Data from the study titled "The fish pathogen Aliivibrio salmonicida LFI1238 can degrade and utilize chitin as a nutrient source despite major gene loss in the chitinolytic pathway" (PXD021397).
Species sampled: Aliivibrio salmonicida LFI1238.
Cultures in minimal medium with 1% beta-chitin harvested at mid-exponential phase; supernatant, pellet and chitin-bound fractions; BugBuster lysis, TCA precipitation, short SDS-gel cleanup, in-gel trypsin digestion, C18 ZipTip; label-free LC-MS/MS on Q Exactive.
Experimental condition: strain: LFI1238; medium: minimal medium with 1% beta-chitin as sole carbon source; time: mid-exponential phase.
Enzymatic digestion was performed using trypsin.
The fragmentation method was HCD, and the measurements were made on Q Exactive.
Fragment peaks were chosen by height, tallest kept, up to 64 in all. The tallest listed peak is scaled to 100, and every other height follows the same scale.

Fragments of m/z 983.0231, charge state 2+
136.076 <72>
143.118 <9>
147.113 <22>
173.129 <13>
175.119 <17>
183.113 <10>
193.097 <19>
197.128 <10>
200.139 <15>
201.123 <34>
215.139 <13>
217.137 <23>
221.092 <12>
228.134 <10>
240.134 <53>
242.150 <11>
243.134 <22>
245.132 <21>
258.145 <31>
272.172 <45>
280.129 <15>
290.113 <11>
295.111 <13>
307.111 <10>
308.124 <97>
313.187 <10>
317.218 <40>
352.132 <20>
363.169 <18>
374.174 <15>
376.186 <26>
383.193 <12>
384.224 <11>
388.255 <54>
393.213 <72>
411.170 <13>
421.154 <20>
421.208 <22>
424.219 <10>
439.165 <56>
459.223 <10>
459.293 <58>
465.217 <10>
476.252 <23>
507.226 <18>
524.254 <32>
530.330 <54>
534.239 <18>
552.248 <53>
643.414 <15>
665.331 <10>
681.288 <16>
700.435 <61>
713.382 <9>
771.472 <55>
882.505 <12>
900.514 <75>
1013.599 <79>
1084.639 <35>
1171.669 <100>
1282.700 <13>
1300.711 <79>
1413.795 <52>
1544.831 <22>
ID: ISGYMLESALEAGLAAAGLK 99%
Mods: none
Formula: C87H145N21O28S
Calculated monoisotopic mass: 1964.0289 Da
Precursor mass error: +1.4 ppm
Share of listed intensity explained: 84%
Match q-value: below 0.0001
Organism: Aliivibrio salmonicida
Measured neutral mass: 1964.032 Da
Fragment annotation:
136.08 → imm. Y
147.11 → y1
173.13 → a2
183.11 → b2-H2O
193.10 → internal-GY-CO
201.12 → b2
215.14 → internal-LE-CO
217.14 → internal-ML-CO
221.09 → internal-GY
240.13 → b3-H2O
242.15 → internal-AGL
243.13 → internal-LE
245.13 → internal-ML
258.15 → b3
290.11 → internal-SGY-H2O
295.11 → internal-YM
308.12 → internal-SGY
313.19 → internal-AGLA
317.22 → y3
352.13 → internal-GYM
374.17 → internal-MLE
388.26 → y4
393.21 → a4
421.21 → b4
439.17 → internal-SGYM
459.29 → y5
465.22 → internal-GYML
524.25 → a5
530.33 → y6
534.24 → b5-H2O
552.25 → b5
643.41 → y7
665.33 → b6
700.44 → y8
771.47 → y9
882.51 → y10-H2O
900.51 → y10
1013.60 → y11
1084.64 → y12
1171.67 → y13
1282.70 → y14-H2O
1300.71 → y14
1413.80 → y15
1544.83 → y16